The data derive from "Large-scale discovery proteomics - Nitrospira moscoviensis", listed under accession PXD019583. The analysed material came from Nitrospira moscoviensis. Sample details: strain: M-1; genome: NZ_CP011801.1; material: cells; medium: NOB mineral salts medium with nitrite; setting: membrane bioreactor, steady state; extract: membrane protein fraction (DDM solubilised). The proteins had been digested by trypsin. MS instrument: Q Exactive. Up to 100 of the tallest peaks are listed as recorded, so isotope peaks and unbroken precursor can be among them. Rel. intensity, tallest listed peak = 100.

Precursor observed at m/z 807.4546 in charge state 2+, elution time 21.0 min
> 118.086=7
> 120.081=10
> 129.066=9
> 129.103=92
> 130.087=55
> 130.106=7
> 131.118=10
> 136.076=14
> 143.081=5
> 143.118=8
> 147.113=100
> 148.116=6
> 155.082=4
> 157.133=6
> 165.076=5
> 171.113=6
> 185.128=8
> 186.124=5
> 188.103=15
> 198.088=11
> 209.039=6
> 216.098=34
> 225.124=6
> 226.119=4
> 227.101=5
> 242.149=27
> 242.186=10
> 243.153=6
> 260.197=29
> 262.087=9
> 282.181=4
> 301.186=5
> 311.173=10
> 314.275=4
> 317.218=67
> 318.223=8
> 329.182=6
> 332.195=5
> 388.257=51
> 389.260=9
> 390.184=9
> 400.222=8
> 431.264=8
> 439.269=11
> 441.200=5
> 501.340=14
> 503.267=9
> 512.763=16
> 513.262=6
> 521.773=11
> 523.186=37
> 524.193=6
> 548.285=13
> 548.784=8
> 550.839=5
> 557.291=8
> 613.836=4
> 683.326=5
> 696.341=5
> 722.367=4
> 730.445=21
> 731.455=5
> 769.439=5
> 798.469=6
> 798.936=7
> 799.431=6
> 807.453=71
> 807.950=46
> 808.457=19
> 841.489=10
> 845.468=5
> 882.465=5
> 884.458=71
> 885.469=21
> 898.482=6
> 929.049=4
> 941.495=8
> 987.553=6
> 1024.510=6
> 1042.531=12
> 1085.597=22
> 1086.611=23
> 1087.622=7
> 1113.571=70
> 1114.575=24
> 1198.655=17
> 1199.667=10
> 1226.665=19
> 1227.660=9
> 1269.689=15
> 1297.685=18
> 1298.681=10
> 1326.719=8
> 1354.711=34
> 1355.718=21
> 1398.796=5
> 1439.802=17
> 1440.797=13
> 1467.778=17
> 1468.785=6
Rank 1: NTLAARAADGTALAGLK (confident, 99%)
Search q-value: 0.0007
Species: Nitrospira moscoviensis
Precursor neutral mass: 1612.895 Da
Order taken from the database: N1-T2, A5-R6
Annotated peaks:
int. AG: 129.066
y1-H2O: 129.103
y1-NH3: 130.087
y1-H2O M+1: 130.106
int. AA: 143.081
int. GL-CO: 143.118
y1: 147.113
y1 M+1: 148.116
int. LA-CO: 157.133
int. GL: 171.113
int. LA: 185.128
a2: 188.103
b2-H2O: 198.088
b2: 216.098
int. LAG: 242.149
y2-H2O: 242.186
int. LAG M+1: 243.153
y2: 260.197
a3: 301.186
b3-H2O: 311.173
y3: 317.218
y3 M+1: 318.223
b3: 329.182
y4: 388.257
y4 M+1: 389.260
b4: 400.222
y5: 501.340
b11-H2O(2+): 512.763
b11-H2O(2+) M+1: 513.262
b11(2+): 521.773
b12-H2O(2+): 548.285
b12-H2O(2+) M+1: 548.784
b12(2+): 557.291
b13(2+): 613.836
y8: 730.445
y8 M+1: 731.455
b8: 769.439
parent-NH3(2+): 798.936
parent-NH3(2+) M+1: 799.431
parent(2+): 807.453
parent(2+) M+1: 807.950
parent(2+) M+2: 808.457
y9: 845.468
b9: 884.458
b9 M+1: 885.469
y10-H2O: 898.482
b10: 941.495
y11: 987.553
b11-H2O: 1024.510
b11: 1042.531
b12: 1113.571
b12 M+1: 1114.575
a13: 1198.655
a13 M+1: 1199.667
b13: 1226.665
b13 M+1: 1227.660
a14: 1269.689
b14: 1297.685
b14 M+1: 1298.681
a15: 1326.719
b15: 1354.711
b15 M+1: 1355.718
y15: 1398.796
a16: 1439.802
a16 M+1: 1440.797
b16: 1467.778
b16 M+1: 1468.785